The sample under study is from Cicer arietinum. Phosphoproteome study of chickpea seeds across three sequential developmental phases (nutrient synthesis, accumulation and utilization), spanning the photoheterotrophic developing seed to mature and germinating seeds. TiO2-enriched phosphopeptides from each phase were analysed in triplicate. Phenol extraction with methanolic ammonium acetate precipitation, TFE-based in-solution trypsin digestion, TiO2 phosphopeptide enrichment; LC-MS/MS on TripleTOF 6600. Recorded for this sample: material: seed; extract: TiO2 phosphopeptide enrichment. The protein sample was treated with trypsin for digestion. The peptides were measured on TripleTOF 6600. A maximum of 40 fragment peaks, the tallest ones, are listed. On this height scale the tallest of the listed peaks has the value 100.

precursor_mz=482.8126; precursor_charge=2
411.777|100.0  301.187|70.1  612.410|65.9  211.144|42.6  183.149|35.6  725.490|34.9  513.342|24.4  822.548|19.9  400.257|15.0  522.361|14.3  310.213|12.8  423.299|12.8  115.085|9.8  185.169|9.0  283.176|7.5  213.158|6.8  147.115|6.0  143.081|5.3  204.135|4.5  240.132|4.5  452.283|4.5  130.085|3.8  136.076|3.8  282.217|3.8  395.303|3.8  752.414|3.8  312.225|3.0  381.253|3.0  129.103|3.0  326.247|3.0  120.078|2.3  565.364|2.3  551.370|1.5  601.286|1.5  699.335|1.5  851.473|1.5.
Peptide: AAPLVIVPGK (confidence 0.99)
Precursor error: -1.1 ppm; Bond coverage: 8 of 9; Protein match: Putative universal stress protein (Usp, Q700A7); Protein positions: 161-170; Species: Cicer arietinum; Measured neutral mass: 963.611 Da
Fragment assignments:
411.777|100.0[y8++]  301.187|70.1[y3+]  612.410|65.9[y6+]  211.144|42.6[PL internal]  183.149|35.6[PL-CO internal]  725.490|34.9[y7+]  513.342|24.4[y5+]  822.548|19.9[y8+]  400.257|15.0[y4+]  522.361|14.3[?]  310.213|12.8[PLV internal]  423.299|12.8[PLVI internal]  115.085|9.8[a2+]  185.169|9.0[?]  283.176|7.5[y3-H2O+]  213.158|6.8[?]  147.115|6.0[y1+]  143.081|5.3[b2+]  204.135|4.5[y2+]  240.132|4.5[b3+]  452.283|4.5[b5+]  130.085|3.8[y1-NH3+]  136.076|3.8[?]  282.217|3.8[?]  395.303|3.8[?]  752.414|3.8[?]  312.225|3.0[?]  381.253|3.0[APLV internal]  129.103|3.0[y1-H2O+]  326.247|3.0[LVI internal]  120.078|2.3[?]  565.364|2.3[b6+]  551.370|1.5[?]  601.286|1.5[?]  699.335|1.5[?]  851.473|1.5[?].